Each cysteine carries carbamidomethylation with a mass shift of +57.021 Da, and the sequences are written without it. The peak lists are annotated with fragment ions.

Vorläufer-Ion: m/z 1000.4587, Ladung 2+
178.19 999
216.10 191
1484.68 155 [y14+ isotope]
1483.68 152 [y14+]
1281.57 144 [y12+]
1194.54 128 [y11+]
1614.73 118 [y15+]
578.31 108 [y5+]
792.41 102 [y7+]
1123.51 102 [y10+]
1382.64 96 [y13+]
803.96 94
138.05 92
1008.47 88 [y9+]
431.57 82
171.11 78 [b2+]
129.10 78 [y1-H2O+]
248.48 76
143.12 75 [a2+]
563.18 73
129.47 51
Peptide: GLSQMTTSADTDVDTSKDK
Match probability: 0.99
PTMs: none; Precursor mass error: -1.2 ppm; Explained intensity: 46%; Cleavages seen: 10 of 18; From protein: Beta-adducin (ADD2, P35612); Residues: 665-683; Species: Homo sapiens; Order taken from the database: G1-L2, S3-Q4, T11-D12, V13-D14, T15-K19

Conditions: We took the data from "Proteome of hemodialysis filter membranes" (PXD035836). The sample material stems from Homo sapiens. The sample: material: hemodialysis membrane eluate; clinical group: end stage renal disease; treatment: hemodialysis; extract: chaotropic buffer elution; method: Orbitrap Fusion Lumos. The proteins underwent trypsin digestion. The technique used to fragment the peptides was HCD.